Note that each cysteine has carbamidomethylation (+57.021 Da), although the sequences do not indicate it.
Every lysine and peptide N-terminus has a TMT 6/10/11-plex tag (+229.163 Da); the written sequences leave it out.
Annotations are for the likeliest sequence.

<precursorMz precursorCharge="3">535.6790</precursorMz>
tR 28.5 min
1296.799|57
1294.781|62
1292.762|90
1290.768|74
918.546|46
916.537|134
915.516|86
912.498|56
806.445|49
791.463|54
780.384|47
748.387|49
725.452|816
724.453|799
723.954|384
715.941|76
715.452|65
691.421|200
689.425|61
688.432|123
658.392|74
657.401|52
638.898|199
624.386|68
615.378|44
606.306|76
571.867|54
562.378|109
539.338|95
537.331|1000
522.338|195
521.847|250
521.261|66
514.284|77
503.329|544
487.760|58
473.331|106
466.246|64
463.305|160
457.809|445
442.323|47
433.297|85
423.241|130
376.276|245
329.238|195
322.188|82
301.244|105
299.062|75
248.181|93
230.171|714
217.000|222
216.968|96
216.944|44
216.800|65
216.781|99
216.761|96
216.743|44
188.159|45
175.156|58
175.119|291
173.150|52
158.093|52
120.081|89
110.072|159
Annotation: 376.276: y1 | 463.305: y2 | 562.378: y3 | 691.421: y4 | 806.445: y5 | 638.898: y7(2+) | 329.238: b1 | 442.323: b2 | 457.809: b4(2+) | 571.867: b6(2+) | 615.378: b7(2+) | 301.244: a1 | 230.171: cleaved tag
Call: VLKDEVSK [secure]
Chemical formula: C64[13C]12H132N13[15N]3O20
Theoretical neutral mass: 1604.0117 Da
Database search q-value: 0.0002

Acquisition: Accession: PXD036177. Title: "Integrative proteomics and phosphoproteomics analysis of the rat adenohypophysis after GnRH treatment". The origin of the sample is Rattus norvegicus. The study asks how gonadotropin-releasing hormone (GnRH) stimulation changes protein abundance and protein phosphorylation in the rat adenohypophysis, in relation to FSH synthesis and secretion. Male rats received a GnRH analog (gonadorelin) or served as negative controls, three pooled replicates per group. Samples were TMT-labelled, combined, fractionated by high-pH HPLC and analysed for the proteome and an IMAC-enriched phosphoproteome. Recorded for this sample: material: adenohypophysis; multiplexed conditions: negative control and GnRH (gonadorelin) treated. The digest was prepared with trypsin. Setup: Q Exactive HF, HCD.